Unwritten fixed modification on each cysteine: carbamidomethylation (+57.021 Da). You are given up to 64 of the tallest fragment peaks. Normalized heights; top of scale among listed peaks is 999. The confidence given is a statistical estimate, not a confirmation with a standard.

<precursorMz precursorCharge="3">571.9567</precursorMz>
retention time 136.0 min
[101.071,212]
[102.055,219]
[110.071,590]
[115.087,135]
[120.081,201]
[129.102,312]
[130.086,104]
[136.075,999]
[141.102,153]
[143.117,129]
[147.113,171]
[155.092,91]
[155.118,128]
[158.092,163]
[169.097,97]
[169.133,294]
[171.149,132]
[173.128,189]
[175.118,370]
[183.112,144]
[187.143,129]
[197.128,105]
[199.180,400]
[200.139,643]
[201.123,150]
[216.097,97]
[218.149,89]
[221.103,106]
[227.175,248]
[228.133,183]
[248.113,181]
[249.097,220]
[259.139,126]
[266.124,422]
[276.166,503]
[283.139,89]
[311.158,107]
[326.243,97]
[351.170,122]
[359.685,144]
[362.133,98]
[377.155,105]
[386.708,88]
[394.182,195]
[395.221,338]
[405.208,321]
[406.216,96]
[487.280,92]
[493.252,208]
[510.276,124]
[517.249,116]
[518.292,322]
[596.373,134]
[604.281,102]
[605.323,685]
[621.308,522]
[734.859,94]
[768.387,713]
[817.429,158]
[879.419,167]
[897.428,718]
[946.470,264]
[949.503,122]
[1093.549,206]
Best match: NLQHQPVEYSLETR
How sure: confident
Alternative assignments: none found
PTMs: none | Elemental formula: C74H116N22O25 | Theoretical neutral mass: 1712.8482 Da | Precursor error: +0.0 ppm | Share of listed intensity explained: 69% | Bond coverage: 11 of 13 | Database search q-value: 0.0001 | Source protein: Vitellogenin domain-containing protein (Bm14109, A0A4E9FEZ1)
Explained peaks:
[101.071,212] immonium Q
[102.055,219] immonium E
[110.071,590] immonium H
[115.087,135] unassigned
[120.081,201] unassigned
[129.102,312] unassigned
[130.086,104] unassigned
[136.075,999] immonium Y
[141.102,153] unassigned
[143.117,129] unassigned
[147.113,171] unassigned
[155.092,91] unassigned
[155.118,128] unassigned
[158.092,163] y1-NH3+
[169.097,97] unassigned
[169.133,294] PV-CO internal
[171.149,132] unassigned
[173.128,189] SL-CO internal
[175.118,370] y1+
[183.112,144] SL-H2O internal
[187.143,129] unassigned
[197.128,105] PV internal
[199.180,400] unassigned
[200.139,643] a2+
[201.123,150] SL internal
[216.097,97] unassigned
[218.149,89] unassigned
[221.103,106] unassigned
[227.175,248] unassigned
[228.133,183] b2+
[248.113,181] unassigned
[249.097,220] unassigned
[259.139,126] y2-NH3+
[266.124,422] QH internal
[276.166,503] y2+
[283.139,89] unassigned
[311.158,107] b5++
[326.243,97] unassigned
[351.170,122] b6-NH3++
[359.685,144] b6++
[362.133,98] unassigned
[377.155,105] unassigned
[386.708,88] unassigned
[394.182,195] QHQ internal
[395.221,338] unassigned
[405.208,321] y3+
[406.216,96] unassigned
[487.280,92] unassigned
[493.252,208] b4+
[510.276,124] unassigned
[517.249,116] unassigned
[518.292,322] y4+
[596.373,134] unassigned
[604.281,102] b5-NH3+
[605.323,685] y5+
[621.308,522] b5+
[734.859,94] y12-H2O++
[768.387,713] y6+
[817.429,158] b7+
[879.419,167] y7-H2O+
[897.428,718] y7+
[946.470,264] b8+
[949.503,122] unassigned
[1093.549,206] y9+

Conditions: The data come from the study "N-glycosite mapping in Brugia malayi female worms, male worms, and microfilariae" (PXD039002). The sample was obtained from Brugia malayi. Proteolysis was carried out with trypsin. Acquisition instrument: Q Exactive.